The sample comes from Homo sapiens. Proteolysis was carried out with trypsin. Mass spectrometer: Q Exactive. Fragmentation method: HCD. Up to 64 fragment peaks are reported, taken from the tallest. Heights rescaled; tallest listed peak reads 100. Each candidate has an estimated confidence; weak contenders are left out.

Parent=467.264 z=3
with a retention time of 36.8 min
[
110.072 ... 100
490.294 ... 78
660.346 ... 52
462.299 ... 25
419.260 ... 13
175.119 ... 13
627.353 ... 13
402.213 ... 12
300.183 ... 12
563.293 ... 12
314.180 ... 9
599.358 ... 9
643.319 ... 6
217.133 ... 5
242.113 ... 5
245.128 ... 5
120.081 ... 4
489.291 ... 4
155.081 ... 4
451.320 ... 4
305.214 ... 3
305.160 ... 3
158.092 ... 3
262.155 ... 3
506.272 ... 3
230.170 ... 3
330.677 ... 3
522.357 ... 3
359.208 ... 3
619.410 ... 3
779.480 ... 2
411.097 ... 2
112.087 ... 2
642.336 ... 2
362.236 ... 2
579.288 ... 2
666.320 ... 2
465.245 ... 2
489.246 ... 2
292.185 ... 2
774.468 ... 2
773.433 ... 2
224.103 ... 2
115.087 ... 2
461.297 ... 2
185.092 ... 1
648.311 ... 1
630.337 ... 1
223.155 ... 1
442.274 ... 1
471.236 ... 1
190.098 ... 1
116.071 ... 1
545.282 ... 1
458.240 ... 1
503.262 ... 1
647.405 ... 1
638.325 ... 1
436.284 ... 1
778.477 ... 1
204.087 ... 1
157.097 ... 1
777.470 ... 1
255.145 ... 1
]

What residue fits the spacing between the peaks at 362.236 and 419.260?
Delta = 57.024; match: glycine (G) (residue mass 57.021).

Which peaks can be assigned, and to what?
| m/z | ion |
|---|---|
| 110.072 | imm(H) |
| 112.087 | imm(R-17) |
| 120.081 | imm(F) |
| 155.081 | PG internal |
| 157.097 | SP-28 internal |
| 158.092 | y1-17 |
| 175.119 | y1 |
| 185.092 | SP internal |
| 224.103 | PGS-18 internal |
| 242.113 | PGS internal |
| 245.128 | y4-17^2 |
| 305.160 | y2-17 |
| 305.214 | whole tag |
| 314.180 | b4^2 |
| 330.677 | y6^2 |
| 362.236 | b1 |
| 402.213 | y3-17 |
| 419.260 | b2 |
| 462.299 | a3 |
| 489.246 | y4-17 |
| 490.294 | b3 |
| 506.272 | y4 |
| 545.282 | y5-18 |
| 563.293 | y5 |
| 599.358 | a4 |
| 627.353 | b4 |
| 642.336 | y6-18 |
| 643.319 | y6-17 |
| 660.346 | y6 |
| 773.433 | y7 |

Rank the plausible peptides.
[+304.2071]-GGAHIPGSPFR
Reliability: 0.99

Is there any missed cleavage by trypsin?
Count: 0.

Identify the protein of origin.
Filamin-B (FLNB, O75369), residues 1402 to 1412.